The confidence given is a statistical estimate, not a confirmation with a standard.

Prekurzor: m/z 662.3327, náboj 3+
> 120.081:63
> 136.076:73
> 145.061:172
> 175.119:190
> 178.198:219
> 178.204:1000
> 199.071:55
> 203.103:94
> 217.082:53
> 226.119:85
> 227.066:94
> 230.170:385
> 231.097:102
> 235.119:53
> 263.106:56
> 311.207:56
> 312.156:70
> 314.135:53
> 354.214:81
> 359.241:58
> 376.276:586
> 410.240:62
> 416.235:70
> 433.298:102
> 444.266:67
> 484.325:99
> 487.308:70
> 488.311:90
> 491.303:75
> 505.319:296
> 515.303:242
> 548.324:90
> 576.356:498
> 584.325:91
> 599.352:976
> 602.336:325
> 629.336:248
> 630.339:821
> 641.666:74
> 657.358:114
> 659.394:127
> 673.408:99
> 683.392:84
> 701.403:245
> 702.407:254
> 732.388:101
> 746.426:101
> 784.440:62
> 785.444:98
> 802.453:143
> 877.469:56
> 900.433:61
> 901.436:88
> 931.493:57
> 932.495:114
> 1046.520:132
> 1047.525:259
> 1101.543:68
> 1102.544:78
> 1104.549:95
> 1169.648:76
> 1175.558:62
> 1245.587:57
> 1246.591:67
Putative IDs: {"[TMT6plex]-EGVSVTEDESM[Oxidation]AEK[TMT6plex]": 0.99}
Modified residues: a TMT 6/10/11-plex tag on the N-terminus, oxidation on M11 and a TMT 6/10/11-plex tag on K14
Theoretical neutral mass: 1983.9712 Da
Explained intensity: 35%
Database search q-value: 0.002
Protein match: tRNA pseudouridine synthase Pus10 (Pus10, Q9D3U0)
Location: 87-100
Species: Mus musculus
Precursor neutral mass: 1983.976 Da
Order taken from the database: E1-G2, S10-M11
Identified fragments: [(376.276, "y1 +K[TMT6plex]"), (505.319, "y2 +E"), (576.356, "y3 +A"), (416.235, "b2 +[TMT6plex]-EG"), (515.303, "b3 +V"), (602.336, "b4 +S"), (701.403, "b5 +V"), (802.453, "b6 +T"), (931.493, "b7 +E"), (1046.520, "b8 +D"), (1175.558, "b9 +E"), (659.394, "y4-CH4SO"), (746.426, "y5-CH4SO"), (584.325, "b4-H2O"), (683.392, "b5-H2O"), (784.440, "b6-H2O"), (487.308, "a3"), (673.408, "a5"), (230.170, "cleaved tag")]

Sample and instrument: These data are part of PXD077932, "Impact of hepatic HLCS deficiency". Derived from Mus musculus. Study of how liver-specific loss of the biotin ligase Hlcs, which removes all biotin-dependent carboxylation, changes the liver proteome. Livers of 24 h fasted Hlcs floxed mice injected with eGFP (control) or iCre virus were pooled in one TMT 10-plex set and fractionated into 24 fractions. Sample details: run type: fraction series; material: liver; genotype: Hlcs floxed; time: 24 h fasted; tmt mix: eGFP-injected control and iCre-injected Hlcs liver knockout; fraction: 4. Proteolysis was carried out with trypsin. Spectra from Orbitrap Fusion Lumos, fragmentation method HCD.